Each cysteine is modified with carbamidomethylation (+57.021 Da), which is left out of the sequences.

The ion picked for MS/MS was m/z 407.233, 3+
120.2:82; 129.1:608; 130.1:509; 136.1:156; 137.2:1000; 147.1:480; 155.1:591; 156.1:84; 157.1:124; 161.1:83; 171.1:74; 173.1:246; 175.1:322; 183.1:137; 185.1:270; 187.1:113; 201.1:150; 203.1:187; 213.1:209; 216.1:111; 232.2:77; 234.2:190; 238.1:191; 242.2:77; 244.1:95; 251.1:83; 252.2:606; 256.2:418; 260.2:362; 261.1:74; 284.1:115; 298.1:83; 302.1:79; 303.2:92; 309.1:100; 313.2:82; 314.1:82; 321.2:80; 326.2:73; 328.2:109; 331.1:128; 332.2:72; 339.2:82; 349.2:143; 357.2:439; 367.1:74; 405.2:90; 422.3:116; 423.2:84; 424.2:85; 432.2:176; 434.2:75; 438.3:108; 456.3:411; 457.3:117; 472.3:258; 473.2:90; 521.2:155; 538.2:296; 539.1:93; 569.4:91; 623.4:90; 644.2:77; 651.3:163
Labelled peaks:
- y1 +K(+8), 155.1
- y2 +T, 256.2
- y3 +T, 357.2
- y4 +V, 456.3
- y5 +I, 569.4
- b5, 538.2
- b6 +I, 651.3
- b6²⁺, 326.2
- b8²⁺ +IV, 432.2
- y1-H2O, 137.2
- y2-H2O, 238.1
- y3-H2O, 339.2
- y4-H2O, 438.3
- b3-NH3, 349.2
- b4-H2O, 405.2
- y4 M+1, 457.3
- b5 M+1, 539.1
Assignment: NDK(+8)GDIIVTTK(+8)
Reliability: firm, 99%
Next best: none found
Formula: C39[13C]12H90N10[15N]4O19
Cleavages seen: 6 of 10
Protein match: Exocyst complex component 2 (EXOC2, Q96KP1)
Species: Homo sapiens
Order taken from the database: N1-D5

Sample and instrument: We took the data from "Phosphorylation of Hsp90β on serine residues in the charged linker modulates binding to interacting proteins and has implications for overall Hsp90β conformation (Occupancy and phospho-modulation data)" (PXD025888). In terms of species, the sample is from Homo sapiens. These spectra were measured on Orbitrap Fusion. Expect fragment mass errors of up to 0.5 m/z.